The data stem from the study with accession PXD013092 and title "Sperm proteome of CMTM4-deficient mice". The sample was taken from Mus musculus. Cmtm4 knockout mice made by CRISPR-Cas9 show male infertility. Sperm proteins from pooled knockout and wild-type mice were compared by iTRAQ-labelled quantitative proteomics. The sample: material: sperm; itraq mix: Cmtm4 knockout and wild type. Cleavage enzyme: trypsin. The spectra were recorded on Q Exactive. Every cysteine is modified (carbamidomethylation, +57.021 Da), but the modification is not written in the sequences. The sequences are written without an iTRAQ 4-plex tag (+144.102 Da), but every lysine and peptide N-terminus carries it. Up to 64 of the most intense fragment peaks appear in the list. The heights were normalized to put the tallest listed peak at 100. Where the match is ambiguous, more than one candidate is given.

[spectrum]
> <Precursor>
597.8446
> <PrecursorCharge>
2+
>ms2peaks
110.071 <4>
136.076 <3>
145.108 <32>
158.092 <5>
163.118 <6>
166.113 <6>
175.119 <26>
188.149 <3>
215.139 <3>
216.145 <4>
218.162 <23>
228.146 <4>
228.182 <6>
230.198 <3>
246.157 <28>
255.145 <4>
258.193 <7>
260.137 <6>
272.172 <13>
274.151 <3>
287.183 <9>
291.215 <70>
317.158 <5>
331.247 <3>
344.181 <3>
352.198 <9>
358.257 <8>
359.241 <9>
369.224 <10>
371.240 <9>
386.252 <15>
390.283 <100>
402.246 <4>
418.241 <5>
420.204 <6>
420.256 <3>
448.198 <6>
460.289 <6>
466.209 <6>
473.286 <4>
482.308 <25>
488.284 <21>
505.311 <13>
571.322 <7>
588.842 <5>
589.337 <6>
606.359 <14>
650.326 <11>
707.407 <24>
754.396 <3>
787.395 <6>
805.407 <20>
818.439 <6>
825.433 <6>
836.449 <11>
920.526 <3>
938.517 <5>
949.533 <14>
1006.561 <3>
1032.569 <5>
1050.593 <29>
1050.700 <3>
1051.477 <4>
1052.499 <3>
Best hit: TLETTDVK (99%)
Mods: only the fixed ones; Monoisotopic mass: 1193.6747 Da; Error: -0.0 ppm; Intensity explained: 58%; Cleavages seen: 7 of 7; Source protein: Golgi associated RAB2 interactor family member 4 (Garin4, B7XG49); Protein positions: 548-555; Measured neutral mass: 1193.675 Da; Stretches of unproven order: none
Peak identities: 291.215 (y1), 390.283 (y2), 505.311 (y3), 606.359 (y4), 707.407 (y5), 836.449 (y6), 949.533 (y7), 246.157 (b1), 359.241 (b2), 488.284 (b3), 589.337 (b4), 805.407 (b6), 818.439 (y6-H2O), 571.322 (b4-H2O), 787.395 (b6-H2O), 218.162 (a1), 331.247 (a2), 460.289 (a3), 588.842 (precursor-H2O++), 344.181 (LET internal), 145.108 (whole tag)